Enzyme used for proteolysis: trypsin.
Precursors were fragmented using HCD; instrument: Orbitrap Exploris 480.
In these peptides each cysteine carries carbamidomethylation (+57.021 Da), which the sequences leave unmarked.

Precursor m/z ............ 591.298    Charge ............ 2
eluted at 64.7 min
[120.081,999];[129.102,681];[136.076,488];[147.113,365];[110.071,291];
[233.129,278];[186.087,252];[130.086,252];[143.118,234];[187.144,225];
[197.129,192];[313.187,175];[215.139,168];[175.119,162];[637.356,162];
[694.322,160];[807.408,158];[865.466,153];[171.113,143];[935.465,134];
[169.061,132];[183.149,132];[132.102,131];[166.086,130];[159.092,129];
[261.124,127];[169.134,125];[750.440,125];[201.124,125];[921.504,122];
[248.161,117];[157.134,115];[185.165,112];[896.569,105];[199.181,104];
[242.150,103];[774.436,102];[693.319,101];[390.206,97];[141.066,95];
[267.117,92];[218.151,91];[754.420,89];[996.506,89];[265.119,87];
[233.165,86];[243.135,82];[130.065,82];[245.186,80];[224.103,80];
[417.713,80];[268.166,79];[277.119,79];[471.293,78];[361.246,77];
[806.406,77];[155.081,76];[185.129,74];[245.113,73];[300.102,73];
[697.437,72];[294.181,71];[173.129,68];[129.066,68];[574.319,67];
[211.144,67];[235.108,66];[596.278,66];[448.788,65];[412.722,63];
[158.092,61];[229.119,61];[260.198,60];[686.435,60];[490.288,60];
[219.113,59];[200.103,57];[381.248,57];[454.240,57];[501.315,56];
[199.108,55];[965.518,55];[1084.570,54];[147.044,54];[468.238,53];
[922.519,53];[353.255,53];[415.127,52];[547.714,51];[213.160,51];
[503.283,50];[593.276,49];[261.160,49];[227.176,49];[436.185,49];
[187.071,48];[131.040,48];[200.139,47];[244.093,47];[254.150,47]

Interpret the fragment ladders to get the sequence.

The uncharged mass of the precursor at m/z 591.298 (2+) is 1180.581 Da.

y series from the C-terminal end, starting value H2O + H+ (19.018):
y1 147.113: +128.095 = K
y2 248.161: +101.048 = T
y3 361.246: +113.085 = L/I
y4 490.288: +129.042 = E
y5 637.356: +147.068 = F
y6 750.440: +113.084 = L/I
y7 865.466: +115.026 = D
y8 996.506: +131.040 = M
Delta (MH+ - last y): 185.08 = tentatively A + N, or G + Q, order unknown

Together the steps give [gap 185.08]MDLFELTK, with each open stretch written as its mass. Each L may be isoleucine.

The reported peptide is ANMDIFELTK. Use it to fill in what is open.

185.08 Da is AN, whose residues add up to 185.080.
Its calculated mass is 1180.580 Da, and the precursor gives 1180.581.

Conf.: 99%
Peaks accounted for:
120.081  imm F
129.102  y(1)-H2O+
130.086  y(1)-NH3+
147.113  y(1)+
158.092  a(2)+
169.061  b(2)-NH3+
186.087  b(2)+
248.161  y(2)+
300.102  b(3)-NH3+
361.246  y(3)+
415.127  b(4)-NH3+
490.288  y(4)+
503.283  int. IFEL
637.356  y(5)+
750.440  y(6)+
865.466  y(7)+
996.506  y(8)+